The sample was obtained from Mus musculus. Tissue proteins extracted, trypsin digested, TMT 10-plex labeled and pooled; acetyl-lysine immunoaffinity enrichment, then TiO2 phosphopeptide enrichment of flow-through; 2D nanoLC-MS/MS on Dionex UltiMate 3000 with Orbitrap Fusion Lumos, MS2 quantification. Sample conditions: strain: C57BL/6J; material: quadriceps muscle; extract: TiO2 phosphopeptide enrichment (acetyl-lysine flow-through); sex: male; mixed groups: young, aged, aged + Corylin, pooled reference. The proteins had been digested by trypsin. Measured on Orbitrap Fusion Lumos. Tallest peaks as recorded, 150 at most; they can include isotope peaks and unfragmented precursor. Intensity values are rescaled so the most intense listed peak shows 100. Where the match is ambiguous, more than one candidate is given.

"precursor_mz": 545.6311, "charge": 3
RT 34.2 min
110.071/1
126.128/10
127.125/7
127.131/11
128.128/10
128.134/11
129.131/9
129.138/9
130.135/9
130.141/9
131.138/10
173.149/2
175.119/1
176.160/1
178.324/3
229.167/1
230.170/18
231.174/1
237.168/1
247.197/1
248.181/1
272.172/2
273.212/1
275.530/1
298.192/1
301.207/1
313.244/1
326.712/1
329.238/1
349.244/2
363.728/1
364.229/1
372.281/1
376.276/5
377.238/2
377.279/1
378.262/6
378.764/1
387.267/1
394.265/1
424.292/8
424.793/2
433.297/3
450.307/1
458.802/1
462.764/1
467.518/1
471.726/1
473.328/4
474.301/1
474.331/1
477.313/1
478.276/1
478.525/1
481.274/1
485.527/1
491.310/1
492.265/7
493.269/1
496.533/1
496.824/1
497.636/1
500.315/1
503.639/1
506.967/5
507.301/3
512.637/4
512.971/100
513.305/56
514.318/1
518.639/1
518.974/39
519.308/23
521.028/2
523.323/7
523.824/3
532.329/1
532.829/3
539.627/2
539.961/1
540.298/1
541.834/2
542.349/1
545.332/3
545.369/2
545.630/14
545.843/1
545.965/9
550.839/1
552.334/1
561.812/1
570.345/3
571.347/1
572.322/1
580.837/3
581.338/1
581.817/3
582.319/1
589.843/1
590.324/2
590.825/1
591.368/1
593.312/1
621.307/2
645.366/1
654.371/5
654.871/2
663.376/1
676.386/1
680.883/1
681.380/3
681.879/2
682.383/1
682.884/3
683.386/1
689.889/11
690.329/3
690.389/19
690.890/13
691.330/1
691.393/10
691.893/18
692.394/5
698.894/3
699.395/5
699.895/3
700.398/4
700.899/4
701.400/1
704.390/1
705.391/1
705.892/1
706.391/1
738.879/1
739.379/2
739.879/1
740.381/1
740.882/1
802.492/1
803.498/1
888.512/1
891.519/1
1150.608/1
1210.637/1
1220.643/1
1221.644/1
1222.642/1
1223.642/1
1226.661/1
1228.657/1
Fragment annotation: 126.128 tag reporter, 127.125 tag reporter, 127.131 tag reporter, 128.128 tag reporter, 128.134 tag reporter, 129.131 tag reporter, 129.138 tag reporter, 130.135 tag reporter, 130.141 tag reporter, 131.138 tag reporter, 230.170 intact tag, 231.174 intact tag isotope, 349.244 a1, 376.276 y1, 377.238 b1, 377.279 y1 isotope, 387.267 y3-17^2, 424.292 y4^2, 424.793 y4^2 isotope, 433.297 y2, 458.802 y5-98^2, 492.265 b2, 493.269 b2 isotope, 512.971 precursor-98^3, 513.305 precursor-98^3 isotope, 523.323 y6-98^2, 523.824 y6-98^2 isotope, 539.627 precursor-18^3, 539.961 precursor-18^3 isotope, 540.298 precursor-18^3 2nd isotope, 545.630 precursor^3, 545.965 precursor^3 isotope, 580.837 y7-98^2, 581.338 y7-98^2 isotope, 593.312 a3, 621.307 b3, 690.329 b4-98, 691.330 b4-98 isotope
Call: [TMT6plex]-FDES[Phospho]GK[TMT6plex]GK[TMT6plex]
Estimated probability: 99%
Next best: none
PTMs: a TMT 6/10/11-plex tag on the N-terminus, phosphorylation on S4, a TMT 6/10/11-plex tag on K6 and a TMT 6/10/11-plex tag on K8
Chemical formula: C61[13C]12H119N13[15N]3O23P
Calculated mass: 1633.8685 Da
Error: +1.8 ppm
Observed mass: 1633.871 Da
Stretches of unproven order: G5-K6